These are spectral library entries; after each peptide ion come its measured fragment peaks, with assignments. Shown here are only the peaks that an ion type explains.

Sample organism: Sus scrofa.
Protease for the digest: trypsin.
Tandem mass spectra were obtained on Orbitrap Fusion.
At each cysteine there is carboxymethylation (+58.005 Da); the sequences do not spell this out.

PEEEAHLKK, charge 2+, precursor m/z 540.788
129.102 79 y1-H2O
130.086 33 y1-NH3
147.112 72 y1
199.108 64 a2
227.102 78 b2
275.208 30 y2
347.146 19 b6++
356.146 20 b3
388.293 17 y3
467.737 49 b8++
483.257 19 y8-H2O++
492.258 30 y8++
531.782 75 parent-H2O++
596.389 26 y5
693.286 43 b6
725.427 30 y6
778.371 20 a7
806.369 55 b7
836.465 20 y7-H2O
854.473 100 y7
934.465 23 b8
983.516 57 y8
Confidence in the match: 0.99